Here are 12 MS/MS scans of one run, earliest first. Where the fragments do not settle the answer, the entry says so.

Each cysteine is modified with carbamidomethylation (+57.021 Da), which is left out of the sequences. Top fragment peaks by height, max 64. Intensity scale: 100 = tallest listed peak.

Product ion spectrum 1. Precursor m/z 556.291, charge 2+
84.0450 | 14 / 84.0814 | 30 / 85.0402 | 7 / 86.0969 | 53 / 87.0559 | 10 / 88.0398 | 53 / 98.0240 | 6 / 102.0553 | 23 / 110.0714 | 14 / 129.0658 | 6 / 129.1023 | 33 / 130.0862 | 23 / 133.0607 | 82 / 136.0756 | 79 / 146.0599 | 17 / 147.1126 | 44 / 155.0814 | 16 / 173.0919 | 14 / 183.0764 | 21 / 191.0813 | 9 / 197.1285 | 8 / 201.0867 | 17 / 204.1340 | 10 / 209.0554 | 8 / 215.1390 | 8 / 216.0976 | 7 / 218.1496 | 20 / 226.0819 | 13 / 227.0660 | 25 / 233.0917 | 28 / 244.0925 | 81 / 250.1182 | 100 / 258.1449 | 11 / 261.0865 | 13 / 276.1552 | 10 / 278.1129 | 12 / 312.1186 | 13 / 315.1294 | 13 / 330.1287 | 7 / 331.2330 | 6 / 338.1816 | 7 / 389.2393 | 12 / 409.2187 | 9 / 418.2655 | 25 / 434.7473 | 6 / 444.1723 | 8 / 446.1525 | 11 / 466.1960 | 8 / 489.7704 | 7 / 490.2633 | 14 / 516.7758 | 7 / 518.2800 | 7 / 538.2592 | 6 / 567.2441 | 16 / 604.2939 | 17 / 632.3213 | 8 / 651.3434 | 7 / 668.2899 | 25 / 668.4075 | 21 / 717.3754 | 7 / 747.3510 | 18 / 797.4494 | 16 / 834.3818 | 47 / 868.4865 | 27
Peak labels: {"147.1126": "y1", "218.1496": "y2", "331.2330": "y3", "418.2655": "y4", "668.4075": "y6", "797.4494": "y7", "868.4865": "y8", "434.7473": "y8++", "244.0925": "b2", "315.1294": "b3", "444.1723": "b4", "129.1023": "y1-H2O", "130.0862": "y1-NH3", "489.7704": "y9-H2O++", "490.2633": "y9-NH3++", "226.0819": "b2-H2O", "227.0660": "b2-NH3", "88.0398": "a1", "216.0976": "a2", "338.1816": "internal-LHS", "409.2187": "internal-HSLA", "84.0450": "immonium E-H2O", "84.0814": "immonium K-NH3", "86.0969": "immonium L/I", "102.0553": "immonium E", "110.0714": "immonium H"}
Interpretation: DQAELHSLAK [confident]
Theoretical neutral mass: 1110.5669 Da
Species: Sparus aurata
Probably mixed in: NYSDNELEK [z=2] - y2 276.1552, b2 278.1129, y3 389.2393, y4 518.2800, y5 632.3213, y6 747.3510, y7 834.3818

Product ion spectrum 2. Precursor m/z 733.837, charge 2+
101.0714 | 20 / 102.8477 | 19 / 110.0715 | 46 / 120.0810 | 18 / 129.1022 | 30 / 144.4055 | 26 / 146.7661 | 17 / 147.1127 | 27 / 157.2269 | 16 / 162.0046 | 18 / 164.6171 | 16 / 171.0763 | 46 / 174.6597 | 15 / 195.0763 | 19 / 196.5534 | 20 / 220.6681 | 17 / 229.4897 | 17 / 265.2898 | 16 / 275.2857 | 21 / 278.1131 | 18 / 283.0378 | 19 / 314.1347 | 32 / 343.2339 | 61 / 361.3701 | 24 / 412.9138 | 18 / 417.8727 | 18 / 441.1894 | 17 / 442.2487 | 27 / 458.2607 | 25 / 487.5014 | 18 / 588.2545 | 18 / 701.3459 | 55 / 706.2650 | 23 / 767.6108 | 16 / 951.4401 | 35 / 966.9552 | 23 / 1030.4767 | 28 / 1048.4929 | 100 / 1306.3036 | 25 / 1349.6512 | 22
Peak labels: {"147.1127": "y1", "343.2339": "y3", "458.2607": "y4", "701.3459": "y7", "951.4401": "y9", "1048.4929": "y10", "129.1022": "y1-H2O", "1030.4767": "y10-H2O", "314.1347": "b3-H2O"}
Interpretation: ETTSPSYGADDPVK [probable]
Theoretical neutral mass: 1465.6573 Da
Species: Sparus aurata

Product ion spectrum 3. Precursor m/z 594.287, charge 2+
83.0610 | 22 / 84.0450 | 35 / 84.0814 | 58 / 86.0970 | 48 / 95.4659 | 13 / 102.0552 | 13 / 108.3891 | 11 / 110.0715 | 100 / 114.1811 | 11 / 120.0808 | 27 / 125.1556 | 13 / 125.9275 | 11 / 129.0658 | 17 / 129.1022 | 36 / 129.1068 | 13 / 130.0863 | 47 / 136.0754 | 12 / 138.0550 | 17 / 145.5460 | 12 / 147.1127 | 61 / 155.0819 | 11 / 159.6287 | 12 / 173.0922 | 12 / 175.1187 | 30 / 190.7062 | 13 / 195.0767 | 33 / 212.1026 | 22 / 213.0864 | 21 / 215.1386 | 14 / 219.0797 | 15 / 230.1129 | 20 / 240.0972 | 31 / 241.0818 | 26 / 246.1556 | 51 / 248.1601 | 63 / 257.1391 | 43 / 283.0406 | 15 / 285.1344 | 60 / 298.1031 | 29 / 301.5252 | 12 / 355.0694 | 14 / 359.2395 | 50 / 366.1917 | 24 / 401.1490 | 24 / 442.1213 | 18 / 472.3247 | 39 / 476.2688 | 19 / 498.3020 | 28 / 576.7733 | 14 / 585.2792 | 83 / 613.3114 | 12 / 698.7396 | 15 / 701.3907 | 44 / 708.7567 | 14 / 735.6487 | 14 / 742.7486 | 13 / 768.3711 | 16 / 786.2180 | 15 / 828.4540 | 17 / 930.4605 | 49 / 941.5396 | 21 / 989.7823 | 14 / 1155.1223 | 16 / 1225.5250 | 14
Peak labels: {"175.1187": "y1", "246.1556": "y2", "359.2395": "y3", "472.3247": "y4", "701.3907": "y6", "930.4605": "y9", "240.0972": "b2-H2O", "241.0818": "b2-NH3", "298.1031": "b3-NH3", "230.1129": "a2", "585.2792": "prec-H2O++", "84.0450": "immonium E-H2O", "86.0970": "immonium L/I", "102.0552": "immonium E"}
Interpretation: QEGGDNDLLAR [confident]
Theoretical neutral mass: 1186.5578 Da
Species: Sparus aurata

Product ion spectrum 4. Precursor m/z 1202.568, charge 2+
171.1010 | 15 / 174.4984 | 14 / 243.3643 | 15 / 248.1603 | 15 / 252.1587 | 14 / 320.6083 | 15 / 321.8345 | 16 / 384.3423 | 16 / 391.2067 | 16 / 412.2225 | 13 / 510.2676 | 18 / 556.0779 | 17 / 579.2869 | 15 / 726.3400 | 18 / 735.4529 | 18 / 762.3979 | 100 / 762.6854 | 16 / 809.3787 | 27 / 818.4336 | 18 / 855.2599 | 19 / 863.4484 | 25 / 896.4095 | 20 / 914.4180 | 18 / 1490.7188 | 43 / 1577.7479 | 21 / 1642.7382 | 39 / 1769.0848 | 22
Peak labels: {"248.1603": "y2", "762.3979": "y8", "863.4484": "y9", "1490.7188": "y14", "1577.7479": "y15", "510.2676": "b5", "726.3400": "b7", "914.4180": "b9", "1642.7382": "b15", "391.2067": "b4-H2O", "579.2869": "b6-H2O", "809.3787": "b8-H2O", "896.4095": "b9-H2O"}
Interpretation: ALSHTSETSPCQELTPSASATTK [probable]
Theoretical neutral mass: 2403.1224 Da
Species: Sparus aurata

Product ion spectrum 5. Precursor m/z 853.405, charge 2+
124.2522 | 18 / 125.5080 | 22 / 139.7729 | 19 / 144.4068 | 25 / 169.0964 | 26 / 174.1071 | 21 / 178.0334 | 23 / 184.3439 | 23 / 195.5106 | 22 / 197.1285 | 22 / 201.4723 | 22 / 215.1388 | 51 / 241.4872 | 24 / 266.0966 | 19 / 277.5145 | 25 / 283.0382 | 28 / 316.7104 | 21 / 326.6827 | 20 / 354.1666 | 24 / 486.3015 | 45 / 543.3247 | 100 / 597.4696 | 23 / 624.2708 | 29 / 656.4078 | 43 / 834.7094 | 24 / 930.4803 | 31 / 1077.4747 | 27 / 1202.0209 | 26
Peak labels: {"486.3015": "y4", "543.3247": "y5", "656.4078": "y6", "930.4803": "y8", "354.1666": "b3-H2O", "215.1388": "a2"}
Interpretation: EIESTDTNCIGPTLR [probable]
Theoretical neutral mass: 1704.7989 Da
Species: Sparus aurata

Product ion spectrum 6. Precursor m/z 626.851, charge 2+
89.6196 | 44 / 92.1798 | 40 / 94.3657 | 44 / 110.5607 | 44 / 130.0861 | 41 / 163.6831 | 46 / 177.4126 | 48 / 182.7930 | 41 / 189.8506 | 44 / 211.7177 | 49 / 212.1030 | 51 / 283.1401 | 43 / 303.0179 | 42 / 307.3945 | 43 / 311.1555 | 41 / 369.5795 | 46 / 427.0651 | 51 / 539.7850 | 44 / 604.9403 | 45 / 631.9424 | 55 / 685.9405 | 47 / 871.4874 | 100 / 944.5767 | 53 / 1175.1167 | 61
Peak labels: {"871.4874": "y8", "212.1030": "b3", "283.1401": "b4", "130.0861": "y1-NH3"}
Interpretation: GGPAVPLTNADLK [probable]
Theoretical neutral mass: 1251.6823 Da

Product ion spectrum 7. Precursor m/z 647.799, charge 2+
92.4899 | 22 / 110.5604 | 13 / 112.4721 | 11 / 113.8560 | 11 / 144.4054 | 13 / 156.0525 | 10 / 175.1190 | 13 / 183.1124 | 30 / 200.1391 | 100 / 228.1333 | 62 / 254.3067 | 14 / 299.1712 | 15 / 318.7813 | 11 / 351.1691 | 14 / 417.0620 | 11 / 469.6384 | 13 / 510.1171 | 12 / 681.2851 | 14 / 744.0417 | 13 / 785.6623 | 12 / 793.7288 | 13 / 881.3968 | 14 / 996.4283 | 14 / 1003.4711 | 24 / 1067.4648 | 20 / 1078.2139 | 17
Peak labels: {"351.1691": "y3", "681.2851": "y6", "881.3968": "y8", "996.4283": "y9", "1067.4648": "y10", "228.1333": "b2", "299.1712": "b3", "1003.4711": "y10-CH4SO", "200.1391": "a2"}
Interpretation: NLADSINSEM[Oxidation]GK [probable]
Theoretical neutral mass: 1293.5871 Da
Species: Sparus aurata

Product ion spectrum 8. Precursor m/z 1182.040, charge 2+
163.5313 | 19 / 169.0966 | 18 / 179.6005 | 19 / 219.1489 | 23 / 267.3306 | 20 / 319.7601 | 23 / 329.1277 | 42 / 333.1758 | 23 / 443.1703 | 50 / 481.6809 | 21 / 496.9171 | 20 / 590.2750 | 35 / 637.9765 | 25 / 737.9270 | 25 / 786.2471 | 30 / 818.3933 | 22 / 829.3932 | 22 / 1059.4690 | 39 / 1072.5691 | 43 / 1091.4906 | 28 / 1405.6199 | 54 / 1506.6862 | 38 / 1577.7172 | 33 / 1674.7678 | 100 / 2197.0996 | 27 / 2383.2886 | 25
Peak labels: {"333.1758": "y3", "590.2750": "y5", "818.3933": "y7", "1091.4906": "y9", "1405.6199": "y12", "1506.6862": "y13", "1577.7172": "y14", "1674.7678": "y15", "219.1489": "a2", "169.0966": "internal-PA", "329.1277": "internal-PAC", "443.1703": "internal-PACN"}
Interpretation: VFPACNPATGEQICEVQEADK [probable]
Theoretical neutral mass: 2362.0569 Da
Species: Sparus aurata

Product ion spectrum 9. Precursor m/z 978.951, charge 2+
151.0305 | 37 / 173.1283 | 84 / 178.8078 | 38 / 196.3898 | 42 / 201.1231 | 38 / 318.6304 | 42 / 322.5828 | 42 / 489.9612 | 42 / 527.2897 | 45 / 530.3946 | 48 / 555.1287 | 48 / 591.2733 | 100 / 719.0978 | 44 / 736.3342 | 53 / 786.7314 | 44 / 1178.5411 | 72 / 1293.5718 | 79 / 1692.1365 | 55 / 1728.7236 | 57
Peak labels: {"591.2733": "y6", "1178.5411": "y11", "1293.5718": "y12", "201.1231": "b2", "173.1283": "a2"}
Interpretation: TVSFTQDSNCLLTGGNDK [possible]

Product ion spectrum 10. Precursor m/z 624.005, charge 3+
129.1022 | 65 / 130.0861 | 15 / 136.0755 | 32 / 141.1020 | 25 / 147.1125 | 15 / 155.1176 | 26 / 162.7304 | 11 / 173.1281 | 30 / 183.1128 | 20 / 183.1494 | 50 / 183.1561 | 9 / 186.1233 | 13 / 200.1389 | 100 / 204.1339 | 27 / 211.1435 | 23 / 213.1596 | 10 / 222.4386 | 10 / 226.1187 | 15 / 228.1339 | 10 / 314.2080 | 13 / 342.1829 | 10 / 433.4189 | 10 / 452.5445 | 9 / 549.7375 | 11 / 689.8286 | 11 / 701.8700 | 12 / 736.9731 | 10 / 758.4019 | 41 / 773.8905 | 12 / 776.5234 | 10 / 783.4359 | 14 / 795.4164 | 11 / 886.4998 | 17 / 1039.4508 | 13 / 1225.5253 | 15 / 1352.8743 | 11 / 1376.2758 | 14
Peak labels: {"147.1125": "y1", "758.4019": "y7", "886.4998": "y8", "773.8905": "y14++", "211.1435": "b2", "129.1022": "y1-H2O", "130.0861": "y1-NH3", "183.1494": "a2", "342.1829": "internal-PLM"}
Interpretation: LPLMAEEISKPLSEANK [probable]
Theoretical neutral mass: 1868.9918 Da
Species: Sparus aurata

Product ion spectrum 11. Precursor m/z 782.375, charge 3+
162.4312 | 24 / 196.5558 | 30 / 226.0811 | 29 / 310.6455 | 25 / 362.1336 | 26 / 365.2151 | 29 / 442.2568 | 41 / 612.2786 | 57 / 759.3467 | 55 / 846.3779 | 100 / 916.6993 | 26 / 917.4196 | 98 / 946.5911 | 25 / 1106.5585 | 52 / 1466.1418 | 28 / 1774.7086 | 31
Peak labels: {"365.2151": "y3", "612.2786": "y5", "759.3467": "y6", "846.3779": "y7", "917.4196": "y8"}
Interpretation: LPTLSVSASSGGENQASFSCFAK [possible]

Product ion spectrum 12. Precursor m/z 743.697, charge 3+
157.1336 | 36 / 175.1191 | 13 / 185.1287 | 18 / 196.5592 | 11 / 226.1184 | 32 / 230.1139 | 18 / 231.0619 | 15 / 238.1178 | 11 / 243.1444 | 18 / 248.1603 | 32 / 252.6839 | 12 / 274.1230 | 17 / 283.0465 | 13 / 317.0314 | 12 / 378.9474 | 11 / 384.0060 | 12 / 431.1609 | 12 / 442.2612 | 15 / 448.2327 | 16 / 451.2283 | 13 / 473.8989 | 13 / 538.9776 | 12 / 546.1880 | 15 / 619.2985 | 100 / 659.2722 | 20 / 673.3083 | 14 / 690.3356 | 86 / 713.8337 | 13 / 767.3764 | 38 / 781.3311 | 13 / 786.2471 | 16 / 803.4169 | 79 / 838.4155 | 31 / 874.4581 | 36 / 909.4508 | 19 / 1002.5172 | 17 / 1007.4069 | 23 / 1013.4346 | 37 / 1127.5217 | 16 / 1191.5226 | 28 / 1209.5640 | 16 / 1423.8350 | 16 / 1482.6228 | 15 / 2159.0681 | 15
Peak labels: {"175.1191": "y1", "448.2327": "y3", "619.2985": "y5", "690.3356": "y6", "803.4169": "y7", "874.4581": "y8", "1002.5172": "y9", "243.1444": "b2", "1013.4346": "b9", "713.8337": "b13++", "673.3083": "y6-NH3", "226.1184": "b2-NH3", "451.2283": "b4-NH3", "1209.5640": "b11-H2O", "157.1336": "internal-AL-CO", "185.1287": "internal-AL", "230.1139": "internal-TQ", "231.0619": "internal-DD", "274.1230": "internal-LC", "431.1609": "internal-PSMD", "546.1880": "internal-PSMDD", "659.2722": "internal-PSMDDI"}
Interpretation: NKPQPSMDDITQALAGNLCR [probable]
Theoretical neutral mass: 2228.0678 Da
Species: Sparus aurata

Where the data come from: Taxon: Sparus aurata. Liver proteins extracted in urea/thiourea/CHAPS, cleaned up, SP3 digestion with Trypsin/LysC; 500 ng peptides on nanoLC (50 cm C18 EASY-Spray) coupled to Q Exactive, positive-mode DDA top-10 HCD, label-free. Conditions of this sample: material: liver; trial: net handling; time: 45 days. Digestion enzyme: trypsin. Instrument = Q Exactive.